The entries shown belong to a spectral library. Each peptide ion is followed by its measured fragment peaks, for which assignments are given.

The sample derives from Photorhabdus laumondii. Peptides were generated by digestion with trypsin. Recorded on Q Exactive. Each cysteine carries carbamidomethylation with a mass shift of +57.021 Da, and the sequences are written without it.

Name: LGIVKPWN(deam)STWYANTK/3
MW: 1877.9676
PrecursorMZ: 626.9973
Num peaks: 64
130.065 162
130.106 89
132.081 101
136.076 237 immonium Y
143.118 288 a(2)
147.113 121 y(1)
159.092 609 immonium W
171.113 491 b(2)
175.119 126
185.165 119
186.088 101 int AN
186.124 91
199.108 89
199.180 95
227.103 201
227.176 87
228.171 431 int VK
233.165 97
240.098 282
248.161 204 y(2)
256.145 116 int PW-CO
258.109 240
260.139 138 int TW-CO
270.182 170 int GIV
284.140 202 int PW
284.197 257 b(3)
288.134 123 int TW
325.187 125
345.178 113 y(3)-NH3
353.183 223
362.204 235 y(3)
383.183 164 y(6)-NH3++
383.265 101 b(4)
399.167 123 int PWN(deam)
433.241 513 y(4)
455.210 105
517.311 231
527.262 95 int KPWN(deam)
596.304 951 y(5)
625.307 907
632.337 197
636.288 94 y(10)++
684.815 571 y(11)++
698.840 353
739.856 110 y(12)-H2O++
748.862 349 y(12)++
782.383 481 y(6)
795.395 165
796.430 148
798.395 131 y(13)++
883.443 608
910.421 209
936.500 98
970.464 327 y(8)
1023.510 189
1067.503 107
1085.491 428 y(9)
1097.605 86 b(10)
1152.561 156
1249.606 239
1271.568 145 y(10)
1333.623 99
1350.609 128 y(11)-H2O
1368.624 999 y(11)
Match probability: 99%